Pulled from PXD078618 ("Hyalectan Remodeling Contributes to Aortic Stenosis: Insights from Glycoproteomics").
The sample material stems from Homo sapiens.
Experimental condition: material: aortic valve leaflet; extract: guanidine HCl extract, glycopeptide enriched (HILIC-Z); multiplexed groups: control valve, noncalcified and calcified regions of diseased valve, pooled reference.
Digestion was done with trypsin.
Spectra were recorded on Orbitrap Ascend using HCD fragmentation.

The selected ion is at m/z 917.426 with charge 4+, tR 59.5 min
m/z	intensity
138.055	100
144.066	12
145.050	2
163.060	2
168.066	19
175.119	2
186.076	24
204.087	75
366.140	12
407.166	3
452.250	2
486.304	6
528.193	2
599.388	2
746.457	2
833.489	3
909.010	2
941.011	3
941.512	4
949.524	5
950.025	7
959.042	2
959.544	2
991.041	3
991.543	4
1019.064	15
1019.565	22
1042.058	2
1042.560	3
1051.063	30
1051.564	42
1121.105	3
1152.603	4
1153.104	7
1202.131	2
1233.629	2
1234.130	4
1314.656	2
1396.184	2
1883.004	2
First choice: [+304.2071]-M[+15.9949]IEN[+1768.6395]GSLSFLPTLR
Reliability: probable, 90%
Modifications: a TMTpro tag on the N-terminus, oxidation on M1 and an N-glycan of composition HexNAc4Hex5Fuc1 on N4
Chemical formula: C146[13C]7H253N23[15N]2O74S
Calculated mass: 3665.6699 Da
Species: Homo sapiens
Observed mass: 3665.675 Da
Residues whose order the peaks leave open: I2-L7, P11-L13
Identified fragments: HexNAc fragment oxonium 138.06; HexNAc fragment oxonium 144.07; HexNAc-2H2O oxonium 168.07; y1 175.12; HexNAc-H2O oxonium 186.08; HexNAc oxonium 204.09; HexHexNAc oxonium 366.14; b1 452.25; y4 486.30; Hex2HexNAc oxonium 528.19; y5 599.39; y6 746.46; y7 833.49; Y0^2 949.52; Y0^2 iso1 950.03; Y1^2 1051.06; Y1^2 iso1 1051.56; Y3^2 1233.63; Y3^2 iso1 1234.13; Y4^2 1314.66